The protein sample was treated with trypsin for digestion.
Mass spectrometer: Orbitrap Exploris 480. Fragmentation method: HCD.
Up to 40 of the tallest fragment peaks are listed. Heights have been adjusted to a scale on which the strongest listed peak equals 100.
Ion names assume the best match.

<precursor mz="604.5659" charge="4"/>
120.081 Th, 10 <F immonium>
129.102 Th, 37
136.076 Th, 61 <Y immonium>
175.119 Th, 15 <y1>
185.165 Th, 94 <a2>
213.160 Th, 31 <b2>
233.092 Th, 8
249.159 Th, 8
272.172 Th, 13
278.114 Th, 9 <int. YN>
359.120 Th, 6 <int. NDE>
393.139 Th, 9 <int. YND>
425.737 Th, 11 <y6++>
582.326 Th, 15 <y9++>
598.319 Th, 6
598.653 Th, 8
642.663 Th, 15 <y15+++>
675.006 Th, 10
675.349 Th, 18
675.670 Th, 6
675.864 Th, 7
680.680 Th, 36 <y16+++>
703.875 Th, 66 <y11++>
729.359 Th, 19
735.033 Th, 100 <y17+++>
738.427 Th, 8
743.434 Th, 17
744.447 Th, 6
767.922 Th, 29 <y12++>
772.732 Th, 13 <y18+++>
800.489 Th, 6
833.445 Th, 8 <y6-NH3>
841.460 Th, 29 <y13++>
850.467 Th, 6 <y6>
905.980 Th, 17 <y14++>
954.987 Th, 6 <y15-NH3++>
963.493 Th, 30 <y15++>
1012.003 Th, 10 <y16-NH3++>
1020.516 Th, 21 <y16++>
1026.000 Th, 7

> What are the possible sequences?
VIYNDEFKGWGQKPFQFRR
Estimated probability: 99%